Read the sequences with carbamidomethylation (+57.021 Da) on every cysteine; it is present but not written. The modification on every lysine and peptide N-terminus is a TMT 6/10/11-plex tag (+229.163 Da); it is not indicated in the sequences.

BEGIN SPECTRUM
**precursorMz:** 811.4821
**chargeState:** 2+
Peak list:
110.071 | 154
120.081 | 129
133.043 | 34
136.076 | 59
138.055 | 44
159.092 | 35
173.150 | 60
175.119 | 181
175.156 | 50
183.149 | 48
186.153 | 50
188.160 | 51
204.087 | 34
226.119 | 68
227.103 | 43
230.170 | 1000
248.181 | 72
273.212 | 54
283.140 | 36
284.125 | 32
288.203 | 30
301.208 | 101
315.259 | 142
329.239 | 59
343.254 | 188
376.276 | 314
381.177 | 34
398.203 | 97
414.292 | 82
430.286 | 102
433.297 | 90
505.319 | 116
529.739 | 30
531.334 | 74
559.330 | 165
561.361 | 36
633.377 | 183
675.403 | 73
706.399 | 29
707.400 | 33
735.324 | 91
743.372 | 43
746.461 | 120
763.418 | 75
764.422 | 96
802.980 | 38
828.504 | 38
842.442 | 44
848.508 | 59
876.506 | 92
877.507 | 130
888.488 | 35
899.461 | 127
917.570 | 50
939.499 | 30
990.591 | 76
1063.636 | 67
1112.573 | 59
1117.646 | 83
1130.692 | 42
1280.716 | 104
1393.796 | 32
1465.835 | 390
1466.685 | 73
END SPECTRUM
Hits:
1) LSEFGLIQEK	0.99
Mods: only the fixed ones
Molecular formula: C69[13C]8H126N14[15N]2O21
Calculated monoisotopic mass: 1620.9493 Da
Error: +0.2 ppm
Bond coverage: 9 of 9
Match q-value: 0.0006
Neutral mass: 1620.950 Da
Residues the ladder does not order: none
Marked peaks: 120.081 [imm(F)], 230.170 [cleaved tag], 315.259 [a1], 343.254 [b1], 376.276 [y1], 430.286 [b2], 505.319 [y2], 531.334 [a3], 559.330 [b3], 633.377 [y3], 706.399 [b4], 746.461 [y4], 763.418 [b5], 848.508 [a6], 876.506 [b6], 1063.636 [y7], 1117.646 [b8]

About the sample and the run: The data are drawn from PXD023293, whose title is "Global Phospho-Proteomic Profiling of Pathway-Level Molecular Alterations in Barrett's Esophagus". Sample source (organism): Homo sapiens. Experimental condition: material: esophageal biopsy; multiplexed: Barrett's esophagus, paired adjacent normal and non-Barrett's control biopsies. Digestion: trypsin. MS/MS acquired on Q Exactive HF-X. Where isotope peaks gave a fragment's charge, it was converted to its singly charged m/z.